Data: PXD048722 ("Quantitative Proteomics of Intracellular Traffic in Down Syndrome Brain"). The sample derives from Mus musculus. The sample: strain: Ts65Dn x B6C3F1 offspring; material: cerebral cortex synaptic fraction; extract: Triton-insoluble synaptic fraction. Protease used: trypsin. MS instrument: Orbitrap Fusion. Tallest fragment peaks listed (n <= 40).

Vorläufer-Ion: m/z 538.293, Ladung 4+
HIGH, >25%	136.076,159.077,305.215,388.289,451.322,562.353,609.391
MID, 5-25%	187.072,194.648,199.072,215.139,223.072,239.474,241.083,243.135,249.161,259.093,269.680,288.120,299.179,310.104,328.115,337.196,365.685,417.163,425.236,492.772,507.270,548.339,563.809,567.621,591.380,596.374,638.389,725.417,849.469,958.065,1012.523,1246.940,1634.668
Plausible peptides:
1. TGEEK[+304.2071]YIEESAASK[+304.2071] 0.99
Formula: C81[13C]14H154N18[15N]4O33
Share of listed intensity explained: 50%
Source protein: Mitochondrial proton/calcium exchanger protein (Letm1, Q9Z2I0)
Protein positions: 592-605
Species: Mus musculus
Observed mass: 2149.143 Da
Order taken from the database: T1-G2, I7-A11
Labelled peaks:
136.076  Y immonium
159.077  b2
269.680  y2^2+
288.120  b3
305.215  tag ion
417.163  b4
425.236  b5^2+
451.322  y1
591.380  y3-H2O
609.391  y3
725.417  internal EK[+304.2071]Y
849.469  b5
1012.523  b6